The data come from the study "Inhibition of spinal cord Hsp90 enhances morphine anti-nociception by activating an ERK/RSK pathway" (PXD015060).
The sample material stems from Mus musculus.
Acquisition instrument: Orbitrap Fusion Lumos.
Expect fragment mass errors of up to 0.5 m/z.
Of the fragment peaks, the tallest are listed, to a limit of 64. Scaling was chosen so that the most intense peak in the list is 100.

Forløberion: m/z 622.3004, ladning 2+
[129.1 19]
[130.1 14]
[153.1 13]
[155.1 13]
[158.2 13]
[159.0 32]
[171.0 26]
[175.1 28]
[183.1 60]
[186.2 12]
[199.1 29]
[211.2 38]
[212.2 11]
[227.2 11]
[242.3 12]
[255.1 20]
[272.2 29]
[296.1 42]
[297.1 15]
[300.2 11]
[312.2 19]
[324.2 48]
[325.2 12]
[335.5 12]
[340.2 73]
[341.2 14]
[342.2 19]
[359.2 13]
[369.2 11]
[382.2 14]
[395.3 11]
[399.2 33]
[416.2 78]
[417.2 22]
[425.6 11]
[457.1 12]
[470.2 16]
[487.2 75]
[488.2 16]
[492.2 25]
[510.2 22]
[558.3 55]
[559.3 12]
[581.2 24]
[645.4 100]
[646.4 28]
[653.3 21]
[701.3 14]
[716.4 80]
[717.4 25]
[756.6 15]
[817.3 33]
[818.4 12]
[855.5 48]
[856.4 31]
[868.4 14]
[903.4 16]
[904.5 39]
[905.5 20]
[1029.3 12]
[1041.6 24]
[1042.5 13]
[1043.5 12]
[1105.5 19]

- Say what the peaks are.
  175.1 -> y1 +R; 359.2 -> y3 +PS; 416.2 -> y4 +G; 487.2 -> y5 +A; 558.3 -> y6 +A; 645.4 -> y7 +S; 716.4 -> y8 +A; 817.3 -> y9 +T; 904.5 -> y10 +S; 211.2 -> b2 +(-17.03)-QV; 340.2 -> b3 +E; 342.2 -> y3-NH3; 470.2 -> y5-NH3; 510.2 -> b5-H2O; 581.2 -> b6-H2O; 868.4 -> b10-NH3; 183.1 -> a2; 312.2 -> a3; 399.2 -> a4 or y4-NH3; 417.2 -> y4 M+1; 488.2 -> y5 M+1; 559.3 -> y6 M+1; 646.4 -> y7 M+1; 717.4 -> y8 M+1; 818.4 -> y9 M+1; 905.5 -> y10 M+1

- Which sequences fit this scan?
  (-17.03)-QVESTASAAGPSR - 99%

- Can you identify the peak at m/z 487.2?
  The signal at m/z 487.2 corresponds to y5, namely the last 5 residues (AGPSR), charge 1+.

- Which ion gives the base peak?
  The peak at m/z 645.4 is the ion y7, which here means the last 7 residues (SAAGPSR), charge 1+.

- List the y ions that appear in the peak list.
  y1, y3, y4, y5, y6, y7, y8, y9 and y10.

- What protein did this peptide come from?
  Septin-9 (Septin9, Q80UG5), residues 118 to 130.